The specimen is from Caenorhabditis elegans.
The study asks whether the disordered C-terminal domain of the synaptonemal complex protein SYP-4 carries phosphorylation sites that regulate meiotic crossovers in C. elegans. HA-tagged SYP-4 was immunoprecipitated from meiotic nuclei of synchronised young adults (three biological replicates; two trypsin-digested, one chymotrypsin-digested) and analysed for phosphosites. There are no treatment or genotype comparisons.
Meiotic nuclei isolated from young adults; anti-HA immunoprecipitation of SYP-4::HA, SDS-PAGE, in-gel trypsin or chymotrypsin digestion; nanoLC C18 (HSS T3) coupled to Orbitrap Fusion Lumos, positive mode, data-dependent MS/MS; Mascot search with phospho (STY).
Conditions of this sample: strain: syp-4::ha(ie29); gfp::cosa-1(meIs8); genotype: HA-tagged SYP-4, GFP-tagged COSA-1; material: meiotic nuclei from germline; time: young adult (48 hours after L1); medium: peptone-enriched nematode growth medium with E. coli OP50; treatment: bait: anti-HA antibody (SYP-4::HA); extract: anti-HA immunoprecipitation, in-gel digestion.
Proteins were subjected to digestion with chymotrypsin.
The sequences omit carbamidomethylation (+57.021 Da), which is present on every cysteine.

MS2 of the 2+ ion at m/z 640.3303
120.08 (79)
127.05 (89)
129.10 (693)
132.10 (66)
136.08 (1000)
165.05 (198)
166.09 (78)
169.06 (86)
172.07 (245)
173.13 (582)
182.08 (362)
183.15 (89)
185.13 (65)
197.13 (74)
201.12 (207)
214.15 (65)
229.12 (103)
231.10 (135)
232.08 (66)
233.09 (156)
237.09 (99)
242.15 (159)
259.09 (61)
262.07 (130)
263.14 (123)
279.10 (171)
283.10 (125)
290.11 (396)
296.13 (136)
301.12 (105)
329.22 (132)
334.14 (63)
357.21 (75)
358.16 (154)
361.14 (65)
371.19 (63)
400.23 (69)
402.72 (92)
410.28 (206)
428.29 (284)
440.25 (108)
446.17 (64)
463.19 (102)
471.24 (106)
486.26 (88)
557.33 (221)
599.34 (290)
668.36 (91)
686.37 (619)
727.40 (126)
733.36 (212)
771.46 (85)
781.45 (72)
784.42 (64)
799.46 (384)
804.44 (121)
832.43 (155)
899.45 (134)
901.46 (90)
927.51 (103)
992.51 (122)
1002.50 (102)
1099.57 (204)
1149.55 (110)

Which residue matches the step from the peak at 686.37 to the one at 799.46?
The residue matching the gap of 113.09 is leucine or isoleucine (L/I), residue mass 113.08.

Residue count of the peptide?
Its length is 11 residues.

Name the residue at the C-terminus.
Tyrosine, written Y.

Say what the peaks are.
182.08 = y1+ +Y, 296.13 = y2+ +N, 201.12 = b2+ +SL, 329.22 = b3+ +K, 428.29 = b4+ +V, 557.33 = b5+ +E, 686.37 = b6+ +E, 799.46 = b7+ +L, 400.23 = b7++, 927.51 = b8+ +Q, 279.10 = y2-NH3+, 463.19 = y4-H2O+, 410.28 = b4-H2O+, 668.36 = b6-H2O+, 781.45 = b7-H2O+, 173.13 = a2+, 771.46 = a7+, 172.07 = int GN, 214.15 = int LQ-CO, 229.12 = int VE, 231.10 = int EE-CO, 242.15 = int LQ, 259.09 = int EE, 357.21 = int KVE, 358.16 = int VEE, 371.19 = int ELQ, 471.24 = int VEEL, 486.26 = int KVEE, 136.08 = immonium Y

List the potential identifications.
SLKVEELQGNY (very strong, 99%)

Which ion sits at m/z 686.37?
m/z 686.37, ion b6+, the first 6 residues (SLKVEE), charge 1+.

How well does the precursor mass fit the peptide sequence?
From the calculated m/z, 640.3301, an error of +0.4 ppm follows.

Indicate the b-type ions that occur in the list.
b2, b3, b4, b5, b6, b7 and b8.

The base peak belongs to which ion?
The identity of the m/z 136.08 peak is immonium Y: the immonium ion of tyrosine.